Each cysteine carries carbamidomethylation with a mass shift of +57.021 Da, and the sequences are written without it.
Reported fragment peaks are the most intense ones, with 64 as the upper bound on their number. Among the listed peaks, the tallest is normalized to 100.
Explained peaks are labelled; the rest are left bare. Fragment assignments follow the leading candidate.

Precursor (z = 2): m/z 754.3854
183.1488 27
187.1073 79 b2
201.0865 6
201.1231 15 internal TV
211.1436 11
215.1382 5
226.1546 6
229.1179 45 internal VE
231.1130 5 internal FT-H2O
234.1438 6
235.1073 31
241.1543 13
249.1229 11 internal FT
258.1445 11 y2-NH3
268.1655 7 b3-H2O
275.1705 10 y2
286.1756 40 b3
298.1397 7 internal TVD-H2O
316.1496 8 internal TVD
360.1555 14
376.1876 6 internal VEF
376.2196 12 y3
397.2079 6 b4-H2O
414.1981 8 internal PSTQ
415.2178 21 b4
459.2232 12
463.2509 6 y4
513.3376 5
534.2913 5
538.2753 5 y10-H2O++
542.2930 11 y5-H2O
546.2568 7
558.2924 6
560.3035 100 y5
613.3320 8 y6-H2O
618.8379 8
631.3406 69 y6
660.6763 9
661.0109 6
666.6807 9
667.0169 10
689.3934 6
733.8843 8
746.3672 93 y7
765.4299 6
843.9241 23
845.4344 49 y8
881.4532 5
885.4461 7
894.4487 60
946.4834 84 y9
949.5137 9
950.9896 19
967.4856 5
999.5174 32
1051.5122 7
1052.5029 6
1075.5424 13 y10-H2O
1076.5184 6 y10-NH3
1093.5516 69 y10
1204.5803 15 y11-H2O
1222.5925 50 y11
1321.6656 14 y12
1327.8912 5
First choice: SVVEFTVDAPSTQK
ID confidence: high, 99%
Mods: none; Molecular formula: C66H106N16O24; Mass error: -0.2 ppm; Share of listed intensity explained: 69%; From protein: Putative woronin body protein (CTHT_0014000, G0S1L2); Neutral mass: 1506.756 Da; Residues whose order the peaks leave open: S1-V2, Q13-K14

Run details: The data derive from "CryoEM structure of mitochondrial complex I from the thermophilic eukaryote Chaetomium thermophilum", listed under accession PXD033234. Organism(s): Thermochaetoides thermophila. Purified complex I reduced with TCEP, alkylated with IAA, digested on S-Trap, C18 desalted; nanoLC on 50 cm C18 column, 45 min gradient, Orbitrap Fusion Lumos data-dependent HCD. Conditions of this sample: material: purified mitochondrial complex I. Enzyme: trypsin. Mass spectrometer Orbitrap Fusion Lumos, fragmentation HCD.